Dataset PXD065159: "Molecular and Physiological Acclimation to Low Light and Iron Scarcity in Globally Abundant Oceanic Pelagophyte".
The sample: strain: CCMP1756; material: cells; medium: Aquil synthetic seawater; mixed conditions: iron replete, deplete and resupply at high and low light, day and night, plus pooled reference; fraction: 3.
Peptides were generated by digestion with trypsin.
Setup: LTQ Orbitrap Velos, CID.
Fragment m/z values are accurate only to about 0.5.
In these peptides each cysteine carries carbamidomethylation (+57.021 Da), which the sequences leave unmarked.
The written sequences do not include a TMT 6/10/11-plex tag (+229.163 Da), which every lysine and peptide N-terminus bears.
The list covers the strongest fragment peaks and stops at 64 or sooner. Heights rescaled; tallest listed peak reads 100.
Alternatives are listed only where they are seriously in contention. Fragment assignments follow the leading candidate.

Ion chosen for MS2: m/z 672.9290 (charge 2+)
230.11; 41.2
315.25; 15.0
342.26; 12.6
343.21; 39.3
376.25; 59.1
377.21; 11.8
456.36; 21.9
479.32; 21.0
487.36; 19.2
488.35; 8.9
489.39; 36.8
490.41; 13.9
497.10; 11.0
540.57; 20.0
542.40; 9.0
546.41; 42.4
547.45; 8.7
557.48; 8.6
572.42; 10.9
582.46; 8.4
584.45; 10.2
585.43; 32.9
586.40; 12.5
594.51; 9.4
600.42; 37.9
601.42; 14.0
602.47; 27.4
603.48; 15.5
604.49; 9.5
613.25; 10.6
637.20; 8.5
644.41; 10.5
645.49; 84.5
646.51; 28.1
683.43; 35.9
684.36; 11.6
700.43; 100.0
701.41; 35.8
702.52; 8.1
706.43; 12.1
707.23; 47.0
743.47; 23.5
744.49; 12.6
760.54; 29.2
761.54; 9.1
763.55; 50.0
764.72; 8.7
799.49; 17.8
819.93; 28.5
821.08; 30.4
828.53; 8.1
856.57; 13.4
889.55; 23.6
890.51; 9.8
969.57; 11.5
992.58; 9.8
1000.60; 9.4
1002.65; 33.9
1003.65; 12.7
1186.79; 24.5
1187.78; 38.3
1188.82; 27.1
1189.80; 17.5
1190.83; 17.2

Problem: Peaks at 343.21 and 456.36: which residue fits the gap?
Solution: The spacing comes out at 113.15. That corresponds to leucine or isoleucine (L/I), residue mass 113.08.

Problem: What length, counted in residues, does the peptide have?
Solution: Peptide length = 8 residues.

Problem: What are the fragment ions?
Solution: 376.25 is y1 +K; 489.39 is y2 +L; 546.41 is y3 +G; 645.49 is y4 +V; 760.54 is y5 +D; 889.55 is y6 +E; 1002.65 is y7 +L; 343.21 is b1 +L; 456.36 is b2 +L; 585.43 is b3 +E; 700.43 is b4 +D; 799.49 is b5 +V; 856.57 is b6 +G; 969.57 is b7 +L; 743.47 is y5-NH3; 315.25 is a1; 557.48 is a3; 828.53 is a6; 377.21 is y1 iso1; 490.41 is y2 iso1; 547.45 is y3 iso1; 586.40 is b3 iso1; 646.51 is y4 iso1; 701.41 is b4 iso1; 744.49 is y5-NH3 iso1; 761.54 is y5 iso1; 890.51 is y6 iso1; 1003.65 is y7 iso1

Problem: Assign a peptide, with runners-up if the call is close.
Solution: LLEDVGLK, probability 99%

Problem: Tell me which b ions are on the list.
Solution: b1, b2, b3, b4, b5, b6 and b7.